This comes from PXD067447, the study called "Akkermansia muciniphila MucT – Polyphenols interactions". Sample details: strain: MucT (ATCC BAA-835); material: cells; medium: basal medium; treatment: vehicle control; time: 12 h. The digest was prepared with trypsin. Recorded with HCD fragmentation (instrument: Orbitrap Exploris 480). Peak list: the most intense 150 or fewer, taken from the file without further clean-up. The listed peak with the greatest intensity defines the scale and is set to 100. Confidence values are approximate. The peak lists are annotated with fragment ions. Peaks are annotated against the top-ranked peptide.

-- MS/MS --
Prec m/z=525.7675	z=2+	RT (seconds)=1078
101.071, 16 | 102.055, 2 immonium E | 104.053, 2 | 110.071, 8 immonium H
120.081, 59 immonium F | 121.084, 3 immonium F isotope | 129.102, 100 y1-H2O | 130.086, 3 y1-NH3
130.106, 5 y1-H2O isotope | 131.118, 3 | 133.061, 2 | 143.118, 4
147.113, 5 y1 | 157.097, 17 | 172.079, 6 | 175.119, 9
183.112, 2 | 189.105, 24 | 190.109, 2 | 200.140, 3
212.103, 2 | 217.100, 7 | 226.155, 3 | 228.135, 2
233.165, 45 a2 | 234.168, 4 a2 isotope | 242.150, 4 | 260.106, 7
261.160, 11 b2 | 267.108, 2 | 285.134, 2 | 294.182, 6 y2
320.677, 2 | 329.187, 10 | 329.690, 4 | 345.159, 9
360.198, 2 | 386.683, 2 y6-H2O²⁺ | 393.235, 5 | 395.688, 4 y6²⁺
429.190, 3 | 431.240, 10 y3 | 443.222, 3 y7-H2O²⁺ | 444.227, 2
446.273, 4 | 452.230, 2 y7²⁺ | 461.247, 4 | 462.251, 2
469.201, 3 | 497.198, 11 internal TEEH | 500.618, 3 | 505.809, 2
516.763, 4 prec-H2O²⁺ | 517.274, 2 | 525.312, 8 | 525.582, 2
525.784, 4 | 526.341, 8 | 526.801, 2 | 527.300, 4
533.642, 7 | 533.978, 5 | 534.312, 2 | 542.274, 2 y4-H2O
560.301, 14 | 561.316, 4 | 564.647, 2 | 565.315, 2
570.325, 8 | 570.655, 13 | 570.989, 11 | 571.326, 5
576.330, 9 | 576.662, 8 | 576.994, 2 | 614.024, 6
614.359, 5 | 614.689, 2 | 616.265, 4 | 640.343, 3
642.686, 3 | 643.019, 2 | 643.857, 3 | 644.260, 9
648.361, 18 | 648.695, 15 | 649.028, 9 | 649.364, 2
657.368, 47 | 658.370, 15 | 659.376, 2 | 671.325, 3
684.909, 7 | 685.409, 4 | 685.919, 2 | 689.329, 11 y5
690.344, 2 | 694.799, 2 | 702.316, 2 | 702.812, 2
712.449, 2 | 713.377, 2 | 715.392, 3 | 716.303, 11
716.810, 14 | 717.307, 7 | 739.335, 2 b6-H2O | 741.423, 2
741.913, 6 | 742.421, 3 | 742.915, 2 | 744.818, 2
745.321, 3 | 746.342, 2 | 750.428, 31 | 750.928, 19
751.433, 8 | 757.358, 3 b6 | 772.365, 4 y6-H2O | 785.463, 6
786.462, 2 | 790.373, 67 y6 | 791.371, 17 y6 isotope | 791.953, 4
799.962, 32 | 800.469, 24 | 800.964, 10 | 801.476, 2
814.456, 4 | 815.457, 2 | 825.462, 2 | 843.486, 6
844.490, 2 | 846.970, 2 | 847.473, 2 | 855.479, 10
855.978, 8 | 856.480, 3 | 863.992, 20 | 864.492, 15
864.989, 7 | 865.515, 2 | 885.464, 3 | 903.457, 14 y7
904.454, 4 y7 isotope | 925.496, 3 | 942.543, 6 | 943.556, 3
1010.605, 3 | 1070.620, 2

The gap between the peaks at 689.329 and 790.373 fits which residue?
The interval measures 101.044 and matches threonine (T), residue mass 101.048.

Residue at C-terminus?
K = lysine.

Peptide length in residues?
Its length is 8 residues.

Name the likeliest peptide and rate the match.
FLTEEHFK (99%)

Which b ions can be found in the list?
b2 and b6.